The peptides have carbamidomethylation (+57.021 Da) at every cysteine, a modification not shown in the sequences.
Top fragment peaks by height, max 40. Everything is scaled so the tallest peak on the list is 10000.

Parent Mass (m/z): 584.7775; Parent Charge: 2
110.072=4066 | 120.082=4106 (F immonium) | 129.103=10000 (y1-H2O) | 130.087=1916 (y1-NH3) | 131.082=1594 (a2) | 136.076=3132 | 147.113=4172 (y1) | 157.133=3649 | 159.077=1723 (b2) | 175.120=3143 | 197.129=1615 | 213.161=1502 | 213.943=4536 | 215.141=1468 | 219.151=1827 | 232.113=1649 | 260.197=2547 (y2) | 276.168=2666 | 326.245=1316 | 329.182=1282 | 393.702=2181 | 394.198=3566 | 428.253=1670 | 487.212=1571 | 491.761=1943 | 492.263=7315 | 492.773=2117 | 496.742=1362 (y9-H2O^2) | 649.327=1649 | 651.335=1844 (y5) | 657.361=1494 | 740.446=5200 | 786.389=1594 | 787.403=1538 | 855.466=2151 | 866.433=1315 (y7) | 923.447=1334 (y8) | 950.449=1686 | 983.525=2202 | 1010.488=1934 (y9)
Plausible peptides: {"ASSGSQFEDLK": "firm, 99%"}
PTMs: none | Molecular formula: C49H77N13O20 | Calculated mass: 1167.5408 Da | Error: -0.3 ppm | Protein's organism: Danio rerio | Precursor neutral mass: 1167.540 Da | Residues the ladder does not order: A1-S2, S5-Q6, F7-D9

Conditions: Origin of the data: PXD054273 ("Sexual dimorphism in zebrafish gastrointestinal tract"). Source organism: Danio rerio. Sample details: material: gastrointestinal tract. Digested with trypsin. The instrument was Q Exactive HF, and the fragmentation method was HCD.